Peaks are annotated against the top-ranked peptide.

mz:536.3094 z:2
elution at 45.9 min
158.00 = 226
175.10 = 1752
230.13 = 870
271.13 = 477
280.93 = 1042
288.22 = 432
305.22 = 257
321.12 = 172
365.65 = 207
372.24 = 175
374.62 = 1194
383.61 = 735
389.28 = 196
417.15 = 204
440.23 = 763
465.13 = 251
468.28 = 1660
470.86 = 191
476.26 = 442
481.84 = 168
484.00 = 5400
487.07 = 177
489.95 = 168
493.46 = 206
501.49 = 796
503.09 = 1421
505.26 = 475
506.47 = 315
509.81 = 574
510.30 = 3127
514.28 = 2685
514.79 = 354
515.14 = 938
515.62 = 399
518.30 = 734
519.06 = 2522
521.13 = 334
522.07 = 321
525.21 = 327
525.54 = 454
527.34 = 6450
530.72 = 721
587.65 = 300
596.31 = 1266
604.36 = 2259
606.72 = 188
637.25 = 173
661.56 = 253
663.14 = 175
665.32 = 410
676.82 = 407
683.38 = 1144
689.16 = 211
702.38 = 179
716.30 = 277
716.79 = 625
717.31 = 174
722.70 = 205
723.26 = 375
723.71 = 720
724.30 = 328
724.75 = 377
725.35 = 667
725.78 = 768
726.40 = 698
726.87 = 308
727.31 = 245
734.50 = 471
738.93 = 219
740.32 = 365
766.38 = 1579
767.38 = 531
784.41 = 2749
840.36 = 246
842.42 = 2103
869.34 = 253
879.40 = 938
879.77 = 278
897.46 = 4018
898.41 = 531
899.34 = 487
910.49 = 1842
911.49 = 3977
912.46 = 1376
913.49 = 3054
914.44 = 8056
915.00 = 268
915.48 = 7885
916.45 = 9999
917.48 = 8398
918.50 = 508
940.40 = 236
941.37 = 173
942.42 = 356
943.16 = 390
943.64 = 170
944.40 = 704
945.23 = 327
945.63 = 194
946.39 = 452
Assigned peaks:
prec-H2O²⁺: 527.34
b6: 897.46
b5: 784.41
y6: 604.36
y1: 175.10
b1: 468.28
b5-H2O: 766.38
b3: 596.31
b4: 683.38
b6-H2O: 879.40
a1: 440.23
b5-H2O 13C: 767.38
b6 13C: 898.41
y2-NH3: 271.13
y4: 476.26
y2: 288.22
b4-H2O: 665.32
b2: 525.21
y3: 389.28
Sequences that fit:
* [TMTpro]-YGASTLR - 99%
Formula: C41[13C]7H79N11[15N]2O14
Error: -0.2 ppm
Matched intensity: 24%
Cleavages seen: 6 of 6
Observed mass: 1070.604 Da

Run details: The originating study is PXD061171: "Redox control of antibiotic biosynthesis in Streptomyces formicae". Sample species: Streptomyces formicae. Digestion protease: trypsin. Note that the data were acquired on Orbitrap Eclipse with CID fragmentation. Low-resolution MS/MS; allow 0.5 m/z on fragment masses.